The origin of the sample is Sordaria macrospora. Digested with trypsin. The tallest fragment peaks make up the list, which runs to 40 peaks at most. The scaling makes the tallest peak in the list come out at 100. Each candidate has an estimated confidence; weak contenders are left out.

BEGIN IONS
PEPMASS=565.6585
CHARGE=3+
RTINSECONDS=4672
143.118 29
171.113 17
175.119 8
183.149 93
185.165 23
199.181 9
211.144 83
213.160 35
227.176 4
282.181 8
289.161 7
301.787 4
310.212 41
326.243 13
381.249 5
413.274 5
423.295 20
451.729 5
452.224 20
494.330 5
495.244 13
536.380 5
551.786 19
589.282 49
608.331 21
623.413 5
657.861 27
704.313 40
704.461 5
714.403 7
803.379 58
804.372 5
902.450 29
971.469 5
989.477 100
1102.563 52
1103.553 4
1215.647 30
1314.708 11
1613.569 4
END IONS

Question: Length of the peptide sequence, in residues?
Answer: Peptide length = 15 residues.

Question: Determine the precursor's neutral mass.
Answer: (m/z − 1.00728) × 3 = 1693.954 Da.

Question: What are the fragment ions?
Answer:
  175.119 y(1)
  289.161 y(2)
  452.224 y(3)
  589.282 y(4)
  704.313 y(5)
  803.379 y(6)
  902.450 y(7)
  451.729 y(7)++
  989.477 y(8)
  495.244 y(8)++
  1102.563 y(9)
  551.786 y(9)++
  1215.647 y(10)
  608.331 y(10)++
  1314.708 y(11)
  657.861 y(11)++
  714.403 y(12)++
  171.113 b(2)
  381.249 b(4)
  971.469 y(8)-H2O
  143.118 a(2)
  183.149 int PL-CO
  185.165 int LV-CO
  199.181 int LL-CO
  211.144 int PL
  213.160 int LV
  227.176 int LL
  282.181 int APL
  310.212 int PLV
  326.243 int LVL
  413.274 int VLLS
  423.295 int PLVL
  536.380 int PLVLL
  623.413 int PLVLLS

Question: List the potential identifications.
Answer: VAPLVLLSVVDHYNR 99%

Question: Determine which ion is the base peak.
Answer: Identity of m/z 989.477: y(8) - the last 8 residues (SVVDHYNR), charge 1+.

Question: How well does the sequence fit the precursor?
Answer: Theoretical m/z 565.6578; mass error +1.3 ppm.

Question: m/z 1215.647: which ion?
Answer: At m/z 1215.647 the ion is y(10), which denotes the last 10 residues (LLSVVDHYNR), charge 1+.

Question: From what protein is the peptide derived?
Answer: MPN domain-containing protein (SMACR_02307, A0A8S9A0N4), residues 18 to 32.